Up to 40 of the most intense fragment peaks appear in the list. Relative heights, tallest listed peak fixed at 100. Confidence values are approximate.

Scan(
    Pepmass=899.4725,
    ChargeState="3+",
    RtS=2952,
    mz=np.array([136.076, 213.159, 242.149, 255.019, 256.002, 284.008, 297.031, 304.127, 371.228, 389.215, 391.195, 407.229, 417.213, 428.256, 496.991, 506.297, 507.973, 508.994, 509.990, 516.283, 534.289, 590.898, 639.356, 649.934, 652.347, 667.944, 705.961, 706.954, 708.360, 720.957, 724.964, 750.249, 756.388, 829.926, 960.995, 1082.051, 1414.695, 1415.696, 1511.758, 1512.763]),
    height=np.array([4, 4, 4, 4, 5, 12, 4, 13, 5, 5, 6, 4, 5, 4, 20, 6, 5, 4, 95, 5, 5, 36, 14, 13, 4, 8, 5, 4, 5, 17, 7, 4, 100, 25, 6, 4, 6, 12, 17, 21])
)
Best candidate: YGTIVIQYVFPPGVQGAEHPNPGVR with an M+1 precursor [fairly high]
PTMs: none | Bond coverage: 7 of 24 | Organism: Homo sapiens | Neutral mass: 2695.396 Da (M+1 peak) | Residues the ladder does not order: Y1-V5, I6-Q7, Y8-V9, P12-H19, P20-N21, P22-R25
Annotated peaks: Y immonium 136.076; b3-H2O 304.127; GTIV internal 371.228; QYV internal 391.195; b4-H2O 417.213; y4 428.256; a5 506.297; b5-H2O 516.283; b5 534.289; y6 639.356; y15^2+ 756.388; y16^2+ 829.926; y18^2+ 960.995; y14 1414.695; y14 isotope 1415.696; y15 1511.758; y15 isotope 1512.763

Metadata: organism=Homo sapiens. Peptides were generated by digestion with trypsin. For these spectra the fragmentation method was HCD.